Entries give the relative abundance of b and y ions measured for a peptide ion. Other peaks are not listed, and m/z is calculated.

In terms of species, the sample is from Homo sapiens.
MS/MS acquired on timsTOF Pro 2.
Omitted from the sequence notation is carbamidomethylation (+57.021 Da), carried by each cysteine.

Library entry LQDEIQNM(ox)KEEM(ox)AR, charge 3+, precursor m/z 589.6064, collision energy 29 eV
242.150 10 [b2]
246.156 6 [y2]
357.177 11 [b3]
390.189 5 [y6 2+]
393.191 5 [y3]
486.219 17 [b4]
520.729 9 [y8 2+]
522.234 6 [y4]
584.758 13 [y9 2+]
599.304 3 [b5]
641.300 6 [y10 2+]
651.277 15 [y5]
687.814 5 [b11 2+]
705.821 13 [y11 2+]
727.362 3 [b6]
763.335 100 [y12 2+]
779.372 3 [y6]
827.364 32 [y13 2+]
841.405 5 [b7]
926.407 5 [y7]
1040.450 3 [y8]
1168.509 6 [y9]

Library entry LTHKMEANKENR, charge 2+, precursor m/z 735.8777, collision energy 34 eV
289.162 63 [y2]
352.198 75 [b3]
418.204 23 [y3]
480.293 44 [b4]
611.333 21 [b5]
660.342 62 [y5]
731.379 51 [y6]
740.376 34 [b6]
860.422 21 [y7]
991.463 56 [y8]
1053.551 19 [b9]
1119.557 100 [y9]
1182.594 10 [b10]

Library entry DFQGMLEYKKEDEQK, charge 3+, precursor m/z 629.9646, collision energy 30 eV
263.103 13 [b2]
391.161 7 [b3]
404.214 8 [y3]
448.183 7 [b4]
519.241 14 [y4]
534.272 10 [y8 2+]
598.793 10 [y9 2+]
620.805 6 [b10 2+]
648.284 8 [y5]
655.335 14 [y10 2+]
692.307 7 [b6]
720.856 11 [y11 2+]
749.366 100 [y12 2+]
776.378 9 [y6]
807.361 1 [b13 2+]
813.396 72 [y13 2+]
821.350 1 [b7]
904.473 11 [y7]
1067.537 8 [y8]
1309.663 5 [y10]

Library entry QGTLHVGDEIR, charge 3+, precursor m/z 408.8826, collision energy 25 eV
287.135 26 [b3]
288.203 37 [y2]
400.219 15 [b4]
413.214 21 [y7 2+]
417.246 27 [y3]
469.756 23 [y8 2+]
520.280 8 [y9 2+]
532.273 57 [y4]
548.791 22 [y10 2+]
589.294 92 [y5]
688.362 100 [y6]
825.421 22 [y7]
938.505 18 [y8]

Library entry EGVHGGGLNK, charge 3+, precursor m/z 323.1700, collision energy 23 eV
261.156 62 [y2]
341.685 57 [y7 2+]
354.177 58 [b8 2+]
374.240 55 [y3]
391.219 40 [y8 2+]
411.199 40 [b9 2+]
419.730 18 [y9 2+]
423.199 56 [b4]
431.261 70 [y4]
488.283 66 [y5]
537.242 58 [b6]
545.304 100 [y6]
594.263 47 [b7]
682.363 58 [y7]
821.390 40 [b9]

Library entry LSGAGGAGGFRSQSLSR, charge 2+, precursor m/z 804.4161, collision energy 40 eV
375.235 39 [y3]
514.262 100 [b7]
677.358 18 [y6]
775.373 34 [b10]
931.474 92 [b11]

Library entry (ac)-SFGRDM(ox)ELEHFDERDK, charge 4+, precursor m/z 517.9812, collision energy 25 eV
473.723 67 [y7 2+]
497.719 60 [b8 2+]
538.244 46 [y8 2+]
547.283 57 [y4]
594.786 40 [y9 2+]
605.268 37 [b5]
659.307 57 [y10 2+]
662.310 32 [y5]
704.304 48 [b11 2+]
732.825 100 [y11 2+]
752.303 19 [b6]
761.817 47 [b12 2+]
790.338 43 [y12 2+]
809.379 16 [y6]
946.438 37 [y7]
994.430 22 [b8]
1075.480 30 [y8]